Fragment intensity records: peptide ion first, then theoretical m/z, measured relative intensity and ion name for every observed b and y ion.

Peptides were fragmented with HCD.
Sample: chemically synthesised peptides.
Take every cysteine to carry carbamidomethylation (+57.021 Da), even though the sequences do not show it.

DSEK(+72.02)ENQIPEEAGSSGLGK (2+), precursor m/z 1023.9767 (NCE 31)
147.113: 4.1% = y1
203.066: 0.5% = b2
204.134: 7.3% = y2
317.218: 0.3% = y3
374.240: 4.1% = y4
461.272: 4.6% = y5
516.254: 1.1% = y11^2+
532.225: 9.5% = b4
548.304: 1.6% = y6
605.325: 2.2% = y7
661.268: 13.5% = b5
676.362: 6.0% = y8
721.818: 5.3% = b12^2+
775.310: 5.6% = b6
805.405: 5.8% = y9
858.426: 3.5% = y16^2+
903.369: 13.1% = b7
922.413: 2.3% = b17^2+
934.448: 2.3% = y10
1016.453: 14.6% = b8
1031.500: 100.0% = y11
1144.584: 15.8% = y12
1272.643: 1.5% = y13
1386.686: 9.1% = y14
1515.729: 1.7% = y15
1730.735: 0.2% = b16

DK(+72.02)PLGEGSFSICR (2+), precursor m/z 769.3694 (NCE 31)
175.119: 76.1% = y1
316.150: 100.0% = b2
413.203: 18.8% = b3
526.287: 7.2% = b4
535.266: 4.6% = y4
602.298: 5.5% = b11^2+
711.856: 5.1% = y12^2+
712.351: 6.0% = b6
769.366: 6.0% = y6
1012.452: 22.8% = y9
1422.705: 1.5% = y12

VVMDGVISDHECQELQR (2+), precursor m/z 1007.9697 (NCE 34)
175.119: 59.7% = y1
199.144: 32.6% = b2
303.178: 6.9% = y2
416.262: 12.8% = y3
502.233: 16.3% = b5
545.304: 9.2% = y4
550.251: 15.5% = y8^2+
601.301: 12.4% = b6
607.765: 7.3% = y9^2+
651.281: 12.6% = y10^2+
673.363: 7.0% = y5
707.823: 13.2% = y11^2+
785.868: 23.4% = y13^2+
833.393: 23.7% = y6
908.901: 20.8% = y15^2+
958.435: 10.5% = y16^2+
962.436: 28.1% = y7
1099.495: 51.2% = y8
1214.522: 18.7% = y9
1301.554: 100.0% = y10
1414.638: 61.6% = y11
1513.706: 9.4% = y12
1570.728: 13.1% = y13
1685.755: 15.4% = y14

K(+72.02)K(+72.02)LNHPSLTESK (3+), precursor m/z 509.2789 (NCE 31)
147.113: 72.5% = y1
201.123: 13.2% = b2^2+
234.145: 68.1% = y2
289.163: 11.3% = y5^2+
332.679: 2.9% = y6^2+
363.187: 6.6% = y3
381.206: 100.0% = y7^2+
383.216: 35.3% = b5^2+
401.239: 28.2% = b2
449.735: 15.5% = y8^2+
464.235: 35.5% = y4
475.259: 4.7% = b7^2+
506.757: 7.2% = y9^2+
514.324: 16.5% = b3
531.801: 3.7% = b8^2+
563.299: 15.5% = y10^2+
577.319: 12.9% = y5
582.325: 10.7% = b9^2+
628.366: 22.6% = b4
646.846: 11.3% = b10^2+
663.357: 36.2% = y11^2+
664.351: 38.9% = y6
761.404: 87.8% = y7
765.425: 25.6% = b5
1012.506: 2.2% = y9
1125.590: 1.0% = y10
1163.642: 3.2% = b9

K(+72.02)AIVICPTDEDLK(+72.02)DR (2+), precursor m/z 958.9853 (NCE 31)
175.119: 16.2% = y1
272.160: 58.0% = b2
290.146: 3.6% = y2
385.245: 100.0% = b3
427.744: 1.5% = b7^2+
484.313: 31.2% = b4
490.262: 2.4% = y3
597.397: 6.5% = b5
603.346: 9.2% = y4
660.790: 0.4% = y10^2+
718.373: 3.6% = y5
847.416: 9.3% = y6
858.927: 4.7% = y14^2+
871.930: 0.3% = b14^2+
955.528: 0.2% = b8
962.443: 10.5% = y7
1063.490: 3.5% = y8
1070.555: 0.2% = b9
1160.543: 39.2% = y9

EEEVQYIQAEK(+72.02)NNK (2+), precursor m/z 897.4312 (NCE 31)
147.113: 29.5% = y1
259.092: 61.6% = b2
261.156: 11.2% = y2
375.199: 39.4% = y3
388.135: 100.0% = b3
487.203: 27.2% = b4
575.315: 36.1% = y4
615.262: 31.3% = b5
704.357: 38.3% = y5
710.336: 4.2% = b11^2+
775.394: 76.7% = y6
778.325: 30.3% = b6
891.409: 1.8% = b7
903.453: 84.7% = y7
1016.537: 81.1% = y8
1090.505: 1.6% = b9
1179.600: 88.7% = y9
1219.548: 7.7% = b10
1307.659: 48.2% = y10
1406.727: 9.1% = y11
1535.770: 10.2% = y12

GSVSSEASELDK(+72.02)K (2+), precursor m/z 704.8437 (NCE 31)
145.061: 19.4% = b2
147.113: 72.1% = y1
244.129: 34.5% = b3
331.161: 39.1% = b4
347.229: 100.0% = y2
418.193: 3.5% = b5
462.256: 62.0% = y3
539.767: 10.0% = y9^2+
575.340: 41.7% = y4
583.283: 16.1% = y10^2+
618.273: 1.3% = b7
676.333: 5.0% = y12^2+
791.415: 72.2% = y6
834.348: 1.1% = b9
862.452: 95.1% = y7
991.494: 51.9% = y8
1078.526: 79.5% = y9
1165.558: 86.3% = y10
1264.627: 2.1% = y11

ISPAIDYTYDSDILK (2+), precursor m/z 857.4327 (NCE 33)
147.113: 38.9% = y1
201.123: 21.4% = b2
260.197: 30.2% = y2
298.176: 6.1% = b3
369.213: 23.2% = b4
373.281: 21.1% = y3
488.308: 17.9% = y4
575.340: 22.6% = y5
690.367: 17.6% = y6
757.375: 14.0% = y13^2+
853.430: 27.3% = y7
954.478: 49.7% = y8
1117.541: 54.3% = y9
1232.568: 100.0% = y10
1345.652: 53.1% = y11
1416.689: 24.3% = y12
1513.742: 15.0% = y13

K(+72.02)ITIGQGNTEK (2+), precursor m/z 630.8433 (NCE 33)
147.113: 19.9% = y1
276.155: 2.2% = y2
314.207: 23.1% = b2
377.203: 6.0% = y3
415.255: 25.9% = b3
491.246: 4.0% = y4
548.267: 15.5% = y5
676.326: 6.1% = y6
733.348: 63.5% = y7
846.432: 27.2% = y8
947.479: 100.0% = y9
1060.563: 10.9% = y10